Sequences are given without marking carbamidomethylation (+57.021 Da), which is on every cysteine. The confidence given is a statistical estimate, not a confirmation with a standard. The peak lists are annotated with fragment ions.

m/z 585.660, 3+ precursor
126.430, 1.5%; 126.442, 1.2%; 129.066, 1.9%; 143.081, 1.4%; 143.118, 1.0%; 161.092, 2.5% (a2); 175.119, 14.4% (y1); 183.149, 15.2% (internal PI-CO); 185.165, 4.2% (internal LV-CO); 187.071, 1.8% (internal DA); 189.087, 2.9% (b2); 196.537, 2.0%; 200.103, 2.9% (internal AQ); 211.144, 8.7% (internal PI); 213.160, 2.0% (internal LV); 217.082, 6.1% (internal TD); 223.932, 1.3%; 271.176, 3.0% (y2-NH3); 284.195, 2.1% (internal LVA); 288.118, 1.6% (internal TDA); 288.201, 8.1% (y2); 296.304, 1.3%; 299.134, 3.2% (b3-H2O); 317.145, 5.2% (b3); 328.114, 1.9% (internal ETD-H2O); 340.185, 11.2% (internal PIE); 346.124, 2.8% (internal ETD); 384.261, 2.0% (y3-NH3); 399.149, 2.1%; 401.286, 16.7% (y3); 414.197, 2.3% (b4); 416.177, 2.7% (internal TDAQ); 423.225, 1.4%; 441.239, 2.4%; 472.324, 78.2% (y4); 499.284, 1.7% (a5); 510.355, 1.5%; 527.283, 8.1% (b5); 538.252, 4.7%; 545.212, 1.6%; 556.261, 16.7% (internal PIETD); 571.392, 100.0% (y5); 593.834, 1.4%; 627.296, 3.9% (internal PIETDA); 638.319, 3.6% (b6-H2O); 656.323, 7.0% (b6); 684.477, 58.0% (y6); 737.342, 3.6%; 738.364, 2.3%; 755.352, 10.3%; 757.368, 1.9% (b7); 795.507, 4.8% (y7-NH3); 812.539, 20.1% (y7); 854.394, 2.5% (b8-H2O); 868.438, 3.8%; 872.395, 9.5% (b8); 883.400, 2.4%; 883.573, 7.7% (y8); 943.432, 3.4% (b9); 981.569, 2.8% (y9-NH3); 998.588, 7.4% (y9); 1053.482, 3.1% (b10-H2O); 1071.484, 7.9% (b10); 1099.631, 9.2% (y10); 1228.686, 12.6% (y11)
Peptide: TSQPIETDAQLVALLR - 0.99
PTMs: none
Elemental formula: C76H131N21O26
Theoretical neutral mass: 1753.9574 Da
Intensity explained: 91%
Protein's organism: Sordaria macrospora
Neutral mass: 1753.958 Da
Order not shown by the fragments: T1-S2

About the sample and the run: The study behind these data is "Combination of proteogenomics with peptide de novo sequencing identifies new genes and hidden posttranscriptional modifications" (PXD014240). Taxon: Sordaria macrospora. Recorded for this sample: strain: R19027 (wild type); genotype: wild type; genome: PRJNA391581; material: mycelium; time: 7 days; medium: BMM liquid medium; method: trypsin digestion, pH 8. Peptides were generated by digestion with trypsin.